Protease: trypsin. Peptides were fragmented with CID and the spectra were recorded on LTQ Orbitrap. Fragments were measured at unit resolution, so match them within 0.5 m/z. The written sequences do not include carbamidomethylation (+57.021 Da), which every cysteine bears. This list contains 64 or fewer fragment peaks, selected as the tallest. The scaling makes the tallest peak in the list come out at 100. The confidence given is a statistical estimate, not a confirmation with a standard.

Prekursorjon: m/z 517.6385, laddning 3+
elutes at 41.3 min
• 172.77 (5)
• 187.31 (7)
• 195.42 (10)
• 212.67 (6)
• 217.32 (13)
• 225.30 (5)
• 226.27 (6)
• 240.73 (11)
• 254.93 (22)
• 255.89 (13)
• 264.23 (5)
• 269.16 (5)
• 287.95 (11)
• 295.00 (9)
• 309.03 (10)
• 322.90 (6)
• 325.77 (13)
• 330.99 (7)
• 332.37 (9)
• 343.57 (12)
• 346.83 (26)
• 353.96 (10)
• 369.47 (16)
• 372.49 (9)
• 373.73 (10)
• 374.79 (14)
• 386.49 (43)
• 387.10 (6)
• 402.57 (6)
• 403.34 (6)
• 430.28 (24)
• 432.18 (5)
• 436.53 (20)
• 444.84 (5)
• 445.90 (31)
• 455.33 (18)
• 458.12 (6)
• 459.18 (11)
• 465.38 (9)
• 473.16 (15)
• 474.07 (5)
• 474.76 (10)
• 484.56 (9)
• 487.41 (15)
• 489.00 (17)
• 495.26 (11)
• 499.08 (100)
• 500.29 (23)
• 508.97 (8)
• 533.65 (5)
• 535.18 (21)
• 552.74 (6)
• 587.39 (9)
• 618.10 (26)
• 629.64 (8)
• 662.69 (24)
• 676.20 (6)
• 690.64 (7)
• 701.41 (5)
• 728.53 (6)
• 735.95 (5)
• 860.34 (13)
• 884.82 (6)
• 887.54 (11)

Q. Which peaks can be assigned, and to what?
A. y9^2 at 489.00, y4 at 487.41, b8 at 860.34, b9^2 at 459.18, y7^2 at 402.57, b6 at 676.20

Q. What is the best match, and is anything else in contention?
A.
#1 FVKEATALGFLNLK - strong

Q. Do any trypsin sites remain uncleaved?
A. 1; cleavage was missed after K3.